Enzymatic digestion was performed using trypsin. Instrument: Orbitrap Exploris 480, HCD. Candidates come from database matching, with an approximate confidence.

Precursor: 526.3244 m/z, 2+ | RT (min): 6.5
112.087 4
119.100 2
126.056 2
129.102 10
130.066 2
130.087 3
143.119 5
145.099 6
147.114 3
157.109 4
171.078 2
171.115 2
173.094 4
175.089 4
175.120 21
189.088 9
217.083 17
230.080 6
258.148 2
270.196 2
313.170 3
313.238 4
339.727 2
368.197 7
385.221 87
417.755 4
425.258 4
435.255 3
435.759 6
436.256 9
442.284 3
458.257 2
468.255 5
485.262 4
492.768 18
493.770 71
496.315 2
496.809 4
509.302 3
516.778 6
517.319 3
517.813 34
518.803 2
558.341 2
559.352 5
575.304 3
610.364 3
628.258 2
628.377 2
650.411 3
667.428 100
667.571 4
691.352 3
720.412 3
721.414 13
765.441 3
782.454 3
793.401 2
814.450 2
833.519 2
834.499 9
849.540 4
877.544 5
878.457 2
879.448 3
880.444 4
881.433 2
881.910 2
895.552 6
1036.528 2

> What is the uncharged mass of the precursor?
A neutral mass of 1050.634 Da follows from (m/z − 1.00728) × 2.

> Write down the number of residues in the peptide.
A total of 9 residues.

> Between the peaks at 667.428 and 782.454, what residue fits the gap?
A residue mass of 115.027, that of aspartate (D), matches the observed gap of 115.026.

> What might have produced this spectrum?
RLDPKPGLR
Posterior probability: 0.99
Alternatives: none

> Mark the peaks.
667.428 y_6
385.221 b_3
517.813 prec-NH3++
175.120 y_1
368.197 b_3-NH3
895.552 y_8
143.119 int GL-CO
112.087 immonium R-NH3
425.258 y_4-NH3
157.109 y_1-H2O
782.454 y_7
517.319 prec-H2O++
650.411 y_6-NH3
610.364 b_5
442.284 y_4
171.115 int GL
270.196 b_2

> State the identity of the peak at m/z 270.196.
The peak at m/z 270.196 is the ion b_2, which here means the first 2 residues (RL), charge 1+.

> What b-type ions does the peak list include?
b2, b3 and b5.